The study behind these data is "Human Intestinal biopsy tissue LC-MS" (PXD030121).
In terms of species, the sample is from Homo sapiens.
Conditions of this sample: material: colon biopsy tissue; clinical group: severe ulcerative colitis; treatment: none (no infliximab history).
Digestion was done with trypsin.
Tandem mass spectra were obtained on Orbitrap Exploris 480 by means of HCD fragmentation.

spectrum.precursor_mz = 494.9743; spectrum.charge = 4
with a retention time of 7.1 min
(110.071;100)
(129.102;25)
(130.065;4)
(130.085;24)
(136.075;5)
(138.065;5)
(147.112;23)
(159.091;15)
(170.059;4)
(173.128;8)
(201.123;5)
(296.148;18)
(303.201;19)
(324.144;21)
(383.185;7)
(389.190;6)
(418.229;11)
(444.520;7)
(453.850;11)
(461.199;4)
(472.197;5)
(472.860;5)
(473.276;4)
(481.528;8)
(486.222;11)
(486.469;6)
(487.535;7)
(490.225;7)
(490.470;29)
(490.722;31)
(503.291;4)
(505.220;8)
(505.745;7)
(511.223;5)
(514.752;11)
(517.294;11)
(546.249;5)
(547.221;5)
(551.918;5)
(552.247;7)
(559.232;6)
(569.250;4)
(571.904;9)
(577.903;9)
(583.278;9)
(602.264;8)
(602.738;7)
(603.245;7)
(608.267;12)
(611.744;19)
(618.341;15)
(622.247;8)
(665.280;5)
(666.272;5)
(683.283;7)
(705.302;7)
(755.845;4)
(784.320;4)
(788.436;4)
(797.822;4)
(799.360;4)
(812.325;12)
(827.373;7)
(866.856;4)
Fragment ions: {"y(1)": 147.112, "y(3)": 303.201, "y(4)": 418.229, "y(5)": 517.294, "y(6)": 618.341, "y(10) 2+": 514.752, "y(11) 2+": 583.278, "y(11) 3+": 389.190, "y(16) 2+": 827.373, "y(16) 3+": 551.918, "b(2)": 324.144, "b(5)": 569.250, "b(6)": 683.283, "b(7)": 812.325, "b(10) 2+": 547.221, "b(11) 2+": 611.744, "b(12) 3+": 453.850, "b(13) 3+": 487.535, "b(16) 3+": 577.903, "y(1)-H2O": 129.102, "y(1)-NH3": 130.085, "y(10)-H2O 2+": 505.745, "b(6)-H2O": 665.280, "b(6)-NH3": 666.272, "b(11)-H2O 2+": 602.738, "a(2)": 296.148, "prec-H2O 4+": 490.470, "prec-NH3 4+": 490.722, "internal TV-CO": 173.128, "internal TV": 201.123, "H immonium": 110.071, "W immonium": 159.091, "b(11)-H2O 2+ M+1": 603.245}
Leading candidate: HWGSTNEHGSEHTVDGVK 0.99
Modified residues: none
Calculated monoisotopic mass: 1975.8773 Da
Share of listed intensity explained: 73%
Bonds covered: 13 of 17
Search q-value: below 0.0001
Taxon: Homo sapiens
Specificity: one end was not made by the enzyme